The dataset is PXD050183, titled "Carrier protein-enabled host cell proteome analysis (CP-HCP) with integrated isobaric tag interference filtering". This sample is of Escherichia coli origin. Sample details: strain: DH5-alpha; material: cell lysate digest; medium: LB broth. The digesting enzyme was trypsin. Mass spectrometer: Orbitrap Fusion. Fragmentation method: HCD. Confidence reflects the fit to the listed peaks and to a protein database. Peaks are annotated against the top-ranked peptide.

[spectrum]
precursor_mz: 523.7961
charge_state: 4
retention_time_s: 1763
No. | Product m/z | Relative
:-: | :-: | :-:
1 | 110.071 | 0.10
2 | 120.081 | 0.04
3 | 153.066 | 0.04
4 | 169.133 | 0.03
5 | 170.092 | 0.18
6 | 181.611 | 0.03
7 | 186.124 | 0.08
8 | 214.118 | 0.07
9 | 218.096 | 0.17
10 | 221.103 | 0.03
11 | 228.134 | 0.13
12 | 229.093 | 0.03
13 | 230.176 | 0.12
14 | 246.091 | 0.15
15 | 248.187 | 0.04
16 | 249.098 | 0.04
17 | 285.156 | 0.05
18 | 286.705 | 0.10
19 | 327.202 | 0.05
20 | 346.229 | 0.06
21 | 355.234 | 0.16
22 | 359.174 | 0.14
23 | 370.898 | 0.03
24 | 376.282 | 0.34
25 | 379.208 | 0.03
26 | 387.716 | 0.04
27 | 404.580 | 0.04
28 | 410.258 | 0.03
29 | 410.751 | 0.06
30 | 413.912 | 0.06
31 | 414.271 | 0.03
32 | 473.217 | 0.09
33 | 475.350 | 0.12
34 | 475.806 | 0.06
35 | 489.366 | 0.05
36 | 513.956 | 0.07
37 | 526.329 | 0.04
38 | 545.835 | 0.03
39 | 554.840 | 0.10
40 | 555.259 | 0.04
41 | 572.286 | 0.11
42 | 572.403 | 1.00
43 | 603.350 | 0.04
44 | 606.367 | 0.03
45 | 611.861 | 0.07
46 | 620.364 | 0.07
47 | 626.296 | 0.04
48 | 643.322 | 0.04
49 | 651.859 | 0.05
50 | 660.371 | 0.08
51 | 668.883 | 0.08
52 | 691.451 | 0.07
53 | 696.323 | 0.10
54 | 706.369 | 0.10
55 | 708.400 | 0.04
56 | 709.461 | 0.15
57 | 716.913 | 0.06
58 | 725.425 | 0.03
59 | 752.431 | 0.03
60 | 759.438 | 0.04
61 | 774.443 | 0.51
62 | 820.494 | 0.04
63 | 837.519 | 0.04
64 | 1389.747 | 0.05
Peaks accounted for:
m/z 376.282: y1
m/z 475.350: y2
m/z 572.403: y3
m/z 286.705: y3 2+
m/z 709.461: y4
m/z 355.234: y4 2+
m/z 837.519: y5
m/z 475.806: y6 2+
m/z 526.329: y7 2+
m/z 554.840: y8 2+
m/z 611.861: y9 2+
m/z 668.883: y10 2+
m/z 725.425: y11 2+
m/z 246.091: b2
m/z 359.174: b3
m/z 473.217: b4
m/z 572.286: b5
m/z 643.322: b6
m/z 691.451: y4-H2O
m/z 820.494: y5-NH3
m/z 410.751: y5-NH3 2+
m/z 545.835: y8-H2O 2+
m/z 603.350: y9-NH3 2+
m/z 660.371: y10-NH3 2+
m/z 716.913: y11-NH3 2+
m/z 752.431: y12-NH3 2+
m/z 555.259: b5-NH3
m/z 626.296: b6-NH3
m/z 218.096: a2
m/z 186.124: internal-NV-CO
m/z 214.118: internal-NV
m/z 228.134: internal-IN
m/z 229.093: internal-NN
m/z 285.156: internal-NVA
m/z 327.202: internal-INV
m/z 379.208: internal-LQH
m/z 110.071: immonium H
Likeliest peptide: NMINVALNNGTLQHPVK[TMT6plex]
Certainty: confident, 99%
Theoretical neutral mass: 2091.1462 Da
Mass error: +4.3 ppm
Bond coverage: 15 of 16
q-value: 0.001
Source protein: Small ribosomal subunit protein uS5 (rpsE, P0A7W3)